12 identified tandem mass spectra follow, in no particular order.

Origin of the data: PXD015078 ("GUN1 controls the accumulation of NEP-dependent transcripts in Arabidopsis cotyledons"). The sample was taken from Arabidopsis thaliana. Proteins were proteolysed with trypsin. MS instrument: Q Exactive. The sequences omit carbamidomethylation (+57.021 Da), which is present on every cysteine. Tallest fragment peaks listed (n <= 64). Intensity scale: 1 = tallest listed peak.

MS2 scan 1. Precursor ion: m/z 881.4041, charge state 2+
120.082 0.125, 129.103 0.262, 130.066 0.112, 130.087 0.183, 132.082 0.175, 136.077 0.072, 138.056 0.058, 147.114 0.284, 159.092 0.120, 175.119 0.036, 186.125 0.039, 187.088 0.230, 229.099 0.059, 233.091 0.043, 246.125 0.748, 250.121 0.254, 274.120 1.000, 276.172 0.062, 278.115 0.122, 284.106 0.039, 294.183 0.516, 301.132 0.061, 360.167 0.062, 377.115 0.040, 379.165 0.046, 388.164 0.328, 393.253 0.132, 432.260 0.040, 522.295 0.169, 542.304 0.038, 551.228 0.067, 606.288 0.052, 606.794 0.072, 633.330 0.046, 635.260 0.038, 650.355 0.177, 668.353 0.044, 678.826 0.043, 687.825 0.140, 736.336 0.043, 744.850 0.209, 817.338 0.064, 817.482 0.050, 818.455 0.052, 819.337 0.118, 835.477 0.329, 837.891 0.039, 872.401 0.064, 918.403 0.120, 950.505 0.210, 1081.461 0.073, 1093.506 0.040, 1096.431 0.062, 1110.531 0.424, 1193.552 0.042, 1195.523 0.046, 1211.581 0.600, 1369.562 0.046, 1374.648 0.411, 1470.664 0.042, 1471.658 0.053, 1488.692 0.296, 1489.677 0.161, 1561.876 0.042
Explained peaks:
m/z 147.114: y1 +K
m/z 294.183: y2 +F
m/z 393.253: y3 +V
m/z 522.295: y4 +E
m/z 650.355: y5 +Q
m/z 835.477: y7 +GK
m/z 950.505: y8 +D
m/z 1110.531: y9 +C
m/z 1211.581: y10 +T
m/z 606.288: y10++
m/z 1374.648: y11 +Y
m/z 687.825: y11++
m/z 1488.692: y12 +N
m/z 744.850: y12++
m/z 837.891: y13++ +W
m/z 274.120: b2 +SW
m/z 388.164: b3 +N
m/z 551.228: b4 +Y
m/z 1369.562: b11
m/z 129.103: y1-H2O
m/z 130.087: y1-NH3
m/z 276.172: y2-H2O
m/z 633.330: y5-NH3
m/z 818.455: y7-NH3
m/z 1093.506: y9-NH3
m/z 678.826: y11-H2O++
m/z 1470.664: y12-H2O
m/z 1471.658: y12-NH3
m/z 736.336: y12-NH3++
m/z 246.125: a2
m/z 360.167: a3
m/z 872.401: precursor-H2O++
m/z 186.125: internal GK
m/z 250.121: internal NY-CO
m/z 278.115: internal NY
m/z 301.132: internal WN
m/z 377.115: internal TCD
m/z 379.165: internal NYT
m/z 120.082: immonium F
m/z 136.077: immonium Y
m/z 159.092: immonium W
m/z 606.794: y10++ 13C
Plausible peptides: {"SWNYTCDGKQEVFK": 0.99}

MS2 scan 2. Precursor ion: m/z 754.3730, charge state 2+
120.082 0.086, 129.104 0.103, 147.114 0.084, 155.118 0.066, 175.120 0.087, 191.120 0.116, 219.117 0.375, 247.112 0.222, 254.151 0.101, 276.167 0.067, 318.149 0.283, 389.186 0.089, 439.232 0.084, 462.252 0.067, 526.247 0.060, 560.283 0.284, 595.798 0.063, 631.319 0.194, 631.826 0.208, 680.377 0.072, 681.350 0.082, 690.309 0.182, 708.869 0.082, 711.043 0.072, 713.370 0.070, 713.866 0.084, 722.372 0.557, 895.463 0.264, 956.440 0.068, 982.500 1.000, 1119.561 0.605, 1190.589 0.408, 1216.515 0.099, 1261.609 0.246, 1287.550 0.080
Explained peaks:
m/z 175.120: y1 +R
m/z 276.167: y2 +T
m/z 439.232: y3 +Y
m/z 680.377: y5 +QI
m/z 895.463: y7 +SQ
m/z 982.500: y8 +S
m/z 1119.561: y9 +H
m/z 560.283: y9++
m/z 1190.589: y10 +A
m/z 595.798: y10++
m/z 631.319: y11++ +A
m/z 247.112: b2 +M(+15.99)V
m/z 318.149: b3 +A
m/z 389.186: b4 +A
m/z 526.247: b5 +H
m/z 956.440: b9
m/z 254.151: b3-CH4SO
m/z 219.117: a2
m/z 722.372: precursor-CH4SO++
m/z 631.826: y11++ 13C
Plausible peptides: {"M(+15.99)VAAHSSQQIYTR": 0.99}

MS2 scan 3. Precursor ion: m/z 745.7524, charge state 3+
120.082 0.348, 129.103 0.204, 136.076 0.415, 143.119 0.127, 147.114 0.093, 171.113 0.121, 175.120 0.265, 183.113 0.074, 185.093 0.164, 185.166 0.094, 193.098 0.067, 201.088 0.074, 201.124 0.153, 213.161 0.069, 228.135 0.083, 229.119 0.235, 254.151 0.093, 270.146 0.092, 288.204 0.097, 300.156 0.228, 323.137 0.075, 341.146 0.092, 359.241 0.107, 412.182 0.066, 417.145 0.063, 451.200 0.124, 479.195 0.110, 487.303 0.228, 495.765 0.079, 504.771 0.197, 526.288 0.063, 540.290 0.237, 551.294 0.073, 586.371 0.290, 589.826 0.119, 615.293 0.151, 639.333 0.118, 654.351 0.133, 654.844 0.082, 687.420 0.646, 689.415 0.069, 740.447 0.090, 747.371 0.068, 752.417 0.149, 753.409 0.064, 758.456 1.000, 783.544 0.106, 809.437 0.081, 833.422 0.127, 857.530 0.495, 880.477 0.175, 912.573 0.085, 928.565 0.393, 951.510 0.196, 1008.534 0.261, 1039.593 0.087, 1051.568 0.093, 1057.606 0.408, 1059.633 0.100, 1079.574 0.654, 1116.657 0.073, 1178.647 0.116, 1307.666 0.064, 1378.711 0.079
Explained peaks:
m/z 175.120: y1 +R
m/z 288.204: y2 +I
m/z 359.241: y3 +A
m/z 487.303: y4 +Q
m/z 586.371: y5 +V
m/z 687.420: y6 +T
m/z 758.456: y7 +A
m/z 857.530: y8 +V
m/z 928.565: y9 +A
m/z 1057.606: y10 +E
m/z 639.333: b6
m/z 752.417: b7 +L
m/z 809.437: b8 +G
m/z 880.477: b9 +A
m/z 951.510: b10 +A
m/z 1008.534: b11 +G
m/z 504.771: b11++
m/z 1079.574: b12 +A
m/z 540.290: b12++
m/z 1178.647: b13 +V
m/z 589.826: b13++
m/z 654.351: b14++ +E
m/z 1378.711: b15 +A
m/z 740.447: y7-H2O
m/z 1039.593: y10-H2O
m/z 495.765: b11-H2O++
m/z 143.119: internal IG-CO
m/z 171.113: internal IG
m/z 183.113: internal TV-H2O
m/z 201.088: internal EA
m/z 201.124: internal TV
m/z 228.135: internal VQ
m/z 229.119: internal VE
m/z 300.156: internal AVE
Plausible peptides: {"SMIGHLLGAAGAVEAVATVQAIR": 0.95}

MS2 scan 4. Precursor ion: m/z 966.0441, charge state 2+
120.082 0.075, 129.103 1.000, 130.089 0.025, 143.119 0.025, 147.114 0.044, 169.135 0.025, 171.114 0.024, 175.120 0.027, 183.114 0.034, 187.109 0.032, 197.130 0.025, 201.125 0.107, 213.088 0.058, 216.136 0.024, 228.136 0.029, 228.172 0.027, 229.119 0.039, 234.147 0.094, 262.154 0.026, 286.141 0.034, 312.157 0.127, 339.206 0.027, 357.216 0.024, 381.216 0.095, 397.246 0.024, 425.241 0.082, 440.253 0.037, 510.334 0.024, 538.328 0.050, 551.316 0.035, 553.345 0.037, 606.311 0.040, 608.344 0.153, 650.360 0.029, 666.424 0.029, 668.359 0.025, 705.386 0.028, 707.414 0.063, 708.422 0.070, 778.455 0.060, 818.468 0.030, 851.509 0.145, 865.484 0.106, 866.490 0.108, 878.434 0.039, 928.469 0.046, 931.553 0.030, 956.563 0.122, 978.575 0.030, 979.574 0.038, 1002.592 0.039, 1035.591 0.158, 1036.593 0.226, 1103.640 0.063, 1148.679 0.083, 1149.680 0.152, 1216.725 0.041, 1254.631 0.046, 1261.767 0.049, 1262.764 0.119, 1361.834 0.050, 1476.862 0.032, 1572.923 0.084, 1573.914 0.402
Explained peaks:
m/z 147.114: y1 +K
m/z 606.311: y6
m/z 705.386: y7 +V
m/z 818.468: y8 +L
m/z 931.553: y9 +L
m/z 1002.592: y10 +A
m/z 1103.640: y11 +T
m/z 1216.725: y12 +L
m/z 187.109: b2 +VS
m/z 129.103: y1-H2O
m/z 130.089: y1-NH3
Plausible peptides: {"VSAQSELLTALLVTEAGTK": 0.90}

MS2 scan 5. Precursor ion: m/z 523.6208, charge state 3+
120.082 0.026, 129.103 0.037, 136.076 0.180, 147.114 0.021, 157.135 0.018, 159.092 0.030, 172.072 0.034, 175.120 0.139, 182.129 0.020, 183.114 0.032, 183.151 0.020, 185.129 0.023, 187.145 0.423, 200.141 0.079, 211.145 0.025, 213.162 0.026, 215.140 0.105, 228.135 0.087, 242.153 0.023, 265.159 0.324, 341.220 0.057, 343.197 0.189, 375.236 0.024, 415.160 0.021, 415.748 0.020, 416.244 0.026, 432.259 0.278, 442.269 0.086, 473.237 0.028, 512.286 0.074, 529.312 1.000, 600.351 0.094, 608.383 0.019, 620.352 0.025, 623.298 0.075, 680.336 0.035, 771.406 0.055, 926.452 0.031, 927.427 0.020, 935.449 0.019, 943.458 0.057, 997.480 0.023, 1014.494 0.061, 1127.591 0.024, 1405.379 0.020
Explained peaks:
m/z 175.120: y1 +R
m/z 375.236: y3 +SI
m/z 432.259: y4 +G
m/z 529.312: y5 +P
m/z 265.159: y5++
m/z 600.351: y6 +A
m/z 771.406: y8 +GN
m/z 943.458: y10 +GD
m/z 1014.494: y11 +A
m/z 1127.591: y12 +L
m/z 215.140: b2 +TI
m/z 343.197: b3 +Q
m/z 442.269: b4 +V
m/z 512.286: y5-NH3
m/z 997.480: y11-NH3
m/z 608.383: b6-H2O
m/z 187.145: a2
m/z 157.135: internal LA-CO
m/z 172.072: internal GN
m/z 185.129: internal LA
m/z 200.141: internal QV-CO
m/z 213.162: internal VL
m/z 228.135: internal QV
m/z 242.153: internal IQ
m/z 341.220: internal IQV
Plausible peptides: {"TIQVLAGDGNAPGSIR": 0.99}

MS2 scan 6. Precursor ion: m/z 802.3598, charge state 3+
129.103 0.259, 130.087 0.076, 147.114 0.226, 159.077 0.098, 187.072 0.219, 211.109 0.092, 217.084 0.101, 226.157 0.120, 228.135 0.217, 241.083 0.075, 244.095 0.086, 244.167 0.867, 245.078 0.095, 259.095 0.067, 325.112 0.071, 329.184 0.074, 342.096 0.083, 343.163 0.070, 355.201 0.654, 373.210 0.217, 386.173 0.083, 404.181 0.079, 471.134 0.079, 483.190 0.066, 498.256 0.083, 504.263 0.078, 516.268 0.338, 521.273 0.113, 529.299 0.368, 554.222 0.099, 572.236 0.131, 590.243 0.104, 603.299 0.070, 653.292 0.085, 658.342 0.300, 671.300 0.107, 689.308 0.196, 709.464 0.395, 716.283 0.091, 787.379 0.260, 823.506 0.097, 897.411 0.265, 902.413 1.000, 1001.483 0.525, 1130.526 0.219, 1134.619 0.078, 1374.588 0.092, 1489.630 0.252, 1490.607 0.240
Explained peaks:
m/z 147.114: y1 +K
m/z 244.167: y2 +P
m/z 373.210: y3 +E
m/z 529.299: y5 +GV
m/z 658.342: y6 +E
m/z 787.379: y7 +E
m/z 902.413: y8 +D
m/z 1001.483: y9 +V
m/z 1130.526: y10 +E
m/z 1374.588: y12 +DE
m/z 1489.630: y13 +D
m/z 187.072: b2 +GE
m/z 590.243: b7
m/z 689.308: b8 +V
m/z 129.103: y1-H2O
m/z 130.087: y1-NH3
m/z 226.157: y2-H2O
m/z 355.201: y3-H2O
m/z 572.236: b7-H2O
m/z 671.300: b8-H2O
m/z 159.077: a2
m/z 217.084: internal ES
m/z 228.135: internal VQ
m/z 241.083: internal EE-H2O
m/z 244.095: internal QD
m/z 245.078: internal DE
m/z 259.095: internal EE
m/z 329.184: internal SAAV
m/z 343.163: internal VQD
Plausible peptides: {"GESSSAAVVQDDEEVDEEGVEPK": 0.99}

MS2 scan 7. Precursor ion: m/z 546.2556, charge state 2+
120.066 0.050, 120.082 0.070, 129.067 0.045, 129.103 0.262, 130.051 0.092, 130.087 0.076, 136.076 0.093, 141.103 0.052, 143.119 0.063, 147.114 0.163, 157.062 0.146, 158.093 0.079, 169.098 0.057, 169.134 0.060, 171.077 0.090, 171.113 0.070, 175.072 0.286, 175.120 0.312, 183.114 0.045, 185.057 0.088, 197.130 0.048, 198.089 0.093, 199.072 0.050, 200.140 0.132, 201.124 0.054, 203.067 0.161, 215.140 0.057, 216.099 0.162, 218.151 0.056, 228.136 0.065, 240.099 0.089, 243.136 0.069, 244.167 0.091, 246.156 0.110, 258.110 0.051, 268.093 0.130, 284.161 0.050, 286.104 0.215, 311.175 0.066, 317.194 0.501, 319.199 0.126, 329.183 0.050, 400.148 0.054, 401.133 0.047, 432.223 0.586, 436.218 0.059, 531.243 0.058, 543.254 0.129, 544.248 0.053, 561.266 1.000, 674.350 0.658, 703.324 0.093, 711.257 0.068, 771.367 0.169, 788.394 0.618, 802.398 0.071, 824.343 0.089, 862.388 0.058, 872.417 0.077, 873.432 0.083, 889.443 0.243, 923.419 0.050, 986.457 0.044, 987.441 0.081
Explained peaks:
m/z 175.120: y1 +R
m/z 246.156: y2 +A
m/z 317.194: y3 +A
m/z 432.223: y4 +D
m/z 561.266: y5 +E
m/z 674.350: y6 +L
m/z 788.394: y7 +N
m/z 889.443: y8 +T
m/z 203.067: b2 +DS
m/z 531.243: b5 +TNL
m/z 158.093: y1-NH3
m/z 543.254: y5-H2O
m/z 771.367: y7-NH3
m/z 872.417: y8-NH3
m/z 436.218: y8-H2O++
m/z 185.057: b2-H2O
m/z 286.104: b3-H2O
m/z 400.148: b4-H2O
m/z 401.133: b4-NH3
m/z 175.072: a2
m/z 198.089: internal TN-H2O
m/z 200.140: internal NL-CO
m/z 215.140: internal LE-CO
m/z 216.099: internal TN
m/z 228.136: internal NL
m/z 243.136: internal LE
m/z 258.110: internal DAA
m/z 311.175: internal TNL-H2O
m/z 329.183: internal TNL
Plausible peptides: {"DSTNLEDAAR": 0.99}

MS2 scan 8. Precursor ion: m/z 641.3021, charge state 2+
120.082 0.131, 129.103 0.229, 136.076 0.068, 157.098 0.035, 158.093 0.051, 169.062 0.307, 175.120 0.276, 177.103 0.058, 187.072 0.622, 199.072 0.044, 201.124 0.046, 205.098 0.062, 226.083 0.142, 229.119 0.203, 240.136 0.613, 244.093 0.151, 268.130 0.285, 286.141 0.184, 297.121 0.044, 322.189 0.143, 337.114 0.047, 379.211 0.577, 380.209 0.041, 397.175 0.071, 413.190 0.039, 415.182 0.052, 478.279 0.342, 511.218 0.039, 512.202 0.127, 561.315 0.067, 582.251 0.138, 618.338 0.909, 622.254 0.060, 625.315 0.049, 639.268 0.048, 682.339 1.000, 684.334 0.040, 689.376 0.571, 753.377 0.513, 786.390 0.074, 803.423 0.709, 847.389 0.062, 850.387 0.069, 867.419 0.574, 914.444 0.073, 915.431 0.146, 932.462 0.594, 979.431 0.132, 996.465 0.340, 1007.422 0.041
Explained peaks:
m/z 175.120: y1 +R
m/z 322.189: y2 +F
m/z 379.211: y3 +G
m/z 478.279: y4 +V
m/z 625.315: y5 +M(+15.99)
m/z 682.339: y6 +G
m/z 753.377: y7 +A
m/z 867.419: y8 +N
m/z 996.465: y9 +E
m/z 187.072: b2 +EG
m/z 286.141: b3 +V
m/z 415.182: b4 +E
m/z 158.093: y1-NH3
m/z 561.315: y5-CH4SO
m/z 618.338: y6-CH4SO
m/z 689.376: y7-CH4SO
m/z 803.423: y8-CH4SO
m/z 850.387: y8-NH3
m/z 932.462: y9-CH4SO
m/z 979.431: y9-NH3
m/z 169.062: b2-H2O
m/z 268.130: b3-H2O
m/z 397.175: b4-H2O
m/z 511.218: b5-H2O
m/z 512.202: b5-NH3
m/z 582.251: b6-H2O
m/z 129.103: internal GV-CO
m/z 157.098: internal GV
m/z 177.103: internal GF-CO
m/z 201.124: internal VE-CO
m/z 205.098: internal GF
m/z 226.083: internal EN-H2O
m/z 229.119: internal VE
m/z 244.093: internal EN
m/z 120.082: immonium F
Plausible peptides: {"EGVENAGM(+15.99)VGFR": 0.99}

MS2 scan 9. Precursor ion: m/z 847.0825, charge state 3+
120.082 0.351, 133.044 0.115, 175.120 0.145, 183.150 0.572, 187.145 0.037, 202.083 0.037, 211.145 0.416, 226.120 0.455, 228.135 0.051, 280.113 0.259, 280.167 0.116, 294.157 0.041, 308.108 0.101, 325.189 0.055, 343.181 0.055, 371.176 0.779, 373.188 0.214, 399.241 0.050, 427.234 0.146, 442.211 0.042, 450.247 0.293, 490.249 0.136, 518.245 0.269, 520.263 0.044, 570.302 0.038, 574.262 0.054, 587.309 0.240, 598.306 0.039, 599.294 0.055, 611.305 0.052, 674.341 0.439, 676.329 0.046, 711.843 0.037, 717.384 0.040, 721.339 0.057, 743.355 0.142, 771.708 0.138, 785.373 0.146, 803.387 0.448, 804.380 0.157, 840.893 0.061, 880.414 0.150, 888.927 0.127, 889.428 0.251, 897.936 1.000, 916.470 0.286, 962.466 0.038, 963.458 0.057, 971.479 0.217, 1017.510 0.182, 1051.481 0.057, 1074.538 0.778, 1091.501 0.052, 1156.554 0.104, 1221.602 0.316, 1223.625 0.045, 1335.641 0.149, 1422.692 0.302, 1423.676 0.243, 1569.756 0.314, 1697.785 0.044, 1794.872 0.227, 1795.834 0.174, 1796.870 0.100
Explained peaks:
m/z 175.120: y1 +R
m/z 450.247: y4 +GFA
m/z 587.309: y5 +H
m/z 294.157: y5++
m/z 674.341: y6 +S
m/z 803.387: y7 +E
m/z 916.470: y8 +L
m/z 1017.510: y9 +T
m/z 1074.538: y10 +G
m/z 1221.602: y11 +F
m/z 611.305: y11++
m/z 1335.641: y12 +N
m/z 1422.692: y13 +S
m/z 711.843: y13++
m/z 1569.756: y14 +F
m/z 785.373: y14++
m/z 1697.785: y15 +Q
m/z 1794.872: y16 +P
m/z 897.936: y16++
m/z 971.479: y17++ +F
m/z 1051.481: y18++ +C
m/z 1156.554: y20++ +PL
m/z 228.135: b3 +GGI
m/z 325.189: b4 +P
m/z 598.306: b6 +LC
m/z 840.893: y15-NH3++
m/z 888.927: y16-H2O++
m/z 889.428: y16-NH3++
m/z 962.466: y17-H2O++
m/z 183.150: internal IP-CO
m/z 202.083: internal SN
m/z 211.145: internal IP
m/z 226.120: internal PQ
m/z 280.113: internal CF-CO
m/z 308.108: internal CF
m/z 371.176: internal PLC
m/z 373.188: internal FPQ
m/z 518.245: internal PLCF
m/z 574.262: internal PQFSN
m/z 721.339: internal PQFSNF
m/z 743.355: internal PLCFPQ
m/z 120.082: immonium F
m/z 133.044: immonium C(cam)
Plausible peptides: {"GGIPLCFPQFSNFGTLESHGFAR": 0.99}

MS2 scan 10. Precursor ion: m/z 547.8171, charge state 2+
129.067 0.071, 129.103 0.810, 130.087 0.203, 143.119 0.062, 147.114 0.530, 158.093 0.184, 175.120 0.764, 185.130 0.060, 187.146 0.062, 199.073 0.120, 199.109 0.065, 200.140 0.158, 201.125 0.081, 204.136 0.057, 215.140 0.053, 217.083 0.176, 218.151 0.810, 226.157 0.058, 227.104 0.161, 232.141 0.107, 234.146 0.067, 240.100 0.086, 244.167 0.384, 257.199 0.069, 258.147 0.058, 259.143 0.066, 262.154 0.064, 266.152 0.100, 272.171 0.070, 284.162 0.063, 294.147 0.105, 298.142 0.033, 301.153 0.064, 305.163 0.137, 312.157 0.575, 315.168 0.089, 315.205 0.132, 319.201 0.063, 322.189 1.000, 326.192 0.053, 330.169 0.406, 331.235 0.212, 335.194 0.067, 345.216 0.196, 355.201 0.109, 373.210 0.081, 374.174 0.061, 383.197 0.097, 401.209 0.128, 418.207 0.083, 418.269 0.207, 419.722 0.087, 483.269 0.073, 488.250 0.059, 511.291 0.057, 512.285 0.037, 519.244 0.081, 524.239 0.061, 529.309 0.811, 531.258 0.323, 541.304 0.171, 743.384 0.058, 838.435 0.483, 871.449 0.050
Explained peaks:
m/z 147.114: y1 +K
m/z 218.151: y2 +A
m/z 315.205: y3 +P
m/z 541.304: y5 +PE
m/z 838.435: y8 +PAE
m/z 419.722: y8++
m/z 257.199: b2 +KK
m/z 129.103: y1-H2O
m/z 130.087: y1-NH3
m/z 200.140: y2-H2O
m/z 201.125: y2-NH3
m/z 298.142: internal PAE
m/z 524.239: internal PAEPE
Plausible peptides: {"KKPAEPEPAK": 0.99}

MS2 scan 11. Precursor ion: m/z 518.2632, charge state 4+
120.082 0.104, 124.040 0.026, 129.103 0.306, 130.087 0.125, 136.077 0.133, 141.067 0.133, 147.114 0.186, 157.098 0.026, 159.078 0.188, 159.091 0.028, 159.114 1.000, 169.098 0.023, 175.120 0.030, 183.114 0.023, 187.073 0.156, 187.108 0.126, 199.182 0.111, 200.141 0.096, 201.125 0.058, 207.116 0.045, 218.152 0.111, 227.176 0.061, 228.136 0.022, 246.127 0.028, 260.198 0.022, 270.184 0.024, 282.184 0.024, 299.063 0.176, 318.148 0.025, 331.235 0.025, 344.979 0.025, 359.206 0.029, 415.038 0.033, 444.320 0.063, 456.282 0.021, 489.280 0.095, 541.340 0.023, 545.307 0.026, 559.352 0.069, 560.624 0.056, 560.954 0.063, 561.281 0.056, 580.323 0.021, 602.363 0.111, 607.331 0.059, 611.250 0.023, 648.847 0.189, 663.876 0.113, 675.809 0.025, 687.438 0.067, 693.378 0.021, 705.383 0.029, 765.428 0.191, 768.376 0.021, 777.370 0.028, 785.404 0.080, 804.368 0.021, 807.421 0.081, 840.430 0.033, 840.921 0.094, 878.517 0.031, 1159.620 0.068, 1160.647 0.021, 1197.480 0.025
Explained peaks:
m/z 147.114: y1 +K
m/z 218.152: y2 +A
m/z 331.235: y3 +L
m/z 444.320: y4 +L
m/z 559.352: y5 +D
m/z 687.438: y6 +K
m/z 1159.620: y10
m/z 580.323: y10++
m/z 648.847: y11++ +H
m/z 705.383: y12++ +I
m/z 785.404: y13++ +C
m/z 187.108: b2 +SV
m/z 129.103: y1-H2O
m/z 130.087: y1-NH3
m/z 200.141: y2-H2O
m/z 201.125: y2-NH3
m/z 541.340: y5-H2O
m/z 456.282: y8-H2O++
m/z 840.430: y14-H2O++
m/z 840.921: y14-NH3++
m/z 169.098: b2-H2O
m/z 159.114: a2
m/z 157.098: internal VG
m/z 159.078: internal GE-CO
m/z 187.073: internal GE
m/z 199.182: internal LL-CO
m/z 227.176: internal LL
Plausible peptides: {"SVGEQCIHDDELKDLLAK": 0.99}

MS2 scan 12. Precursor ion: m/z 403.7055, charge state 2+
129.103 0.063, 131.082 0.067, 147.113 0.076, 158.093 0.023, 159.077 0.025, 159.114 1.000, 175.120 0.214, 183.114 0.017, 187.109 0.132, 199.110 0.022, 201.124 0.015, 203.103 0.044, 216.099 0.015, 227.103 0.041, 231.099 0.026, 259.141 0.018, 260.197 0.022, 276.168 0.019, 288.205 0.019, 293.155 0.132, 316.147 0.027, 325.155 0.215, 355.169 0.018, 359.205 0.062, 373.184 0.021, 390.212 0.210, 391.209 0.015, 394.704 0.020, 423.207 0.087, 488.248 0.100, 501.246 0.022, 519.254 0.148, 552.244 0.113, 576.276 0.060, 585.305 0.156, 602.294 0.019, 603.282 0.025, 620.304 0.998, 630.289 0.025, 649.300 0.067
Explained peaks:
m/z 175.120: y1 +R
m/z 276.168: y2 +T
m/z 390.212: y3 +N
m/z 519.254: y4 +E
m/z 620.304: y5 +T
m/z 187.109: b2 +SV
m/z 158.093: y1-NH3
m/z 259.141: y2-NH3
m/z 373.184: y3-NH3
m/z 501.246: y4-H2O
m/z 602.294: y5-H2O
m/z 603.282: y5-NH3
m/z 159.114: a2
m/z 394.704: precursor-H2O++
m/z 183.114: internal VT-H2O
m/z 201.124: internal VT
m/z 203.103: internal TE-CO
m/z 216.099: internal NT
m/z 231.099: internal TE
Plausible peptides: {"SVTENTR": 0.99}